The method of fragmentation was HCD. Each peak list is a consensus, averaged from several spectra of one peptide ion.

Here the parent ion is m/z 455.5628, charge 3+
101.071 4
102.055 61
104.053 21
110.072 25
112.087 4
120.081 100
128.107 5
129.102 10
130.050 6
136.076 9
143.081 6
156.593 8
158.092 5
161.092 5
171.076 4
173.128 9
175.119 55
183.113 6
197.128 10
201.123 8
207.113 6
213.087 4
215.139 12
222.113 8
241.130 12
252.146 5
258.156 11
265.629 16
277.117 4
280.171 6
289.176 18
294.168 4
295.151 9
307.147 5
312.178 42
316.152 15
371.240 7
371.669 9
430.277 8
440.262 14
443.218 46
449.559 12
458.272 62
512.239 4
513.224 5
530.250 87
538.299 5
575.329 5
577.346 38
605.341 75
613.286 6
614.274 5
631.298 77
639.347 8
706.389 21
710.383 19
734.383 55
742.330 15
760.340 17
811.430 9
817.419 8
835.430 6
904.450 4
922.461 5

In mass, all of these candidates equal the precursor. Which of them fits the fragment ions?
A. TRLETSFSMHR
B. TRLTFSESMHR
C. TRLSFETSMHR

The answer is TRLSFETSMHR, option C. Matched b and y ion counts: 11 for A, 12 for B and 17 for C.

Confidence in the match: secure, 99%
Identified fragments:
y1	175.119
y2	312.178
y2++	156.593
y3	443.218
y3++	222.113
y4	530.250
y4++	265.629
y5	631.298
y5++	316.152
y6	760.340
b2	258.156
b3	371.240
b4	458.272
b5	605.341
b6	734.383
b7	835.430
b8	922.461
y1-NH3	158.092
y2-NH3	295.151
y4-H2O	512.239
y4-NH3	513.224
y5-H2O	613.286
y5-NH3	614.274
y5-H2O++	307.147
y6-H2O	742.330
y6-H2O++	371.669
b2-NH3	241.130
b4-H2O	440.262
b5-H2O++	294.168
b7-H2O	817.419
b8-H2O	904.450
a4	430.277
a5	577.346
a6	706.389
p-H2O+++	449.559
internal-LS-CO	173.128
internal-LS-H2O	183.113
internal-LS	201.123
internal-FE	277.117
immonium E	102.055
immonium M	104.053
immonium H	110.072
immonium R-NH3	112.087
immonium F	120.081